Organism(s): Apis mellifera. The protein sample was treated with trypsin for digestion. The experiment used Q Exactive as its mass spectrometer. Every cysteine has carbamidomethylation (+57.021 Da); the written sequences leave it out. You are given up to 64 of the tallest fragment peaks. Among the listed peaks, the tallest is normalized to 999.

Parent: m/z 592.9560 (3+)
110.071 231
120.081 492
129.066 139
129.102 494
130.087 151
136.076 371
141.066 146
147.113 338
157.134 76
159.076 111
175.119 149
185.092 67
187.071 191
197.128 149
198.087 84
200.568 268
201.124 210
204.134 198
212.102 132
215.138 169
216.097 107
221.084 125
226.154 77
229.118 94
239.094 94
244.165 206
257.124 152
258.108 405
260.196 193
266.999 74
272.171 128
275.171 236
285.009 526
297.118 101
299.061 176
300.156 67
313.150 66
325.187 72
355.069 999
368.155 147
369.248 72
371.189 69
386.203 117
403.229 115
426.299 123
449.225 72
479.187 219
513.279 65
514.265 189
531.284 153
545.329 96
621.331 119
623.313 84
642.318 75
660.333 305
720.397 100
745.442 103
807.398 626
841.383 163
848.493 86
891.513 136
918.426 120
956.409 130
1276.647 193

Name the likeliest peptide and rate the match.
#1 ADALQQGASQFEQQAGK | very strong

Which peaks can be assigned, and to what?
120.08 -> F immonium | 129.10 -> y1-H2O+ | 130.09 -> y1-NH3+ | 147.11 -> y1+ | 159.08 -> a2+ | 187.07 -> b2+ | 198.09 -> int. GAS-H2O | 204.13 -> y2+ | 216.10 -> int. GAS | 257.12 -> int. QGA | 258.11 -> b3+ | 275.17 -> y3+ | 300.16 -> int. DAL | 371.19 -> b4+ | 386.20 -> y4-NH3+ | 403.23 -> y4+ | 514.27 -> y5-NH3+ | 531.28 -> y5+ | 642.32 -> y6-H2O+ | 660.33 -> y6+ | 807.40 -> y7+ | 918.43 -> y8-NH3+

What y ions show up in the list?
y1, y2, y3, y4, y5, y6 and y7.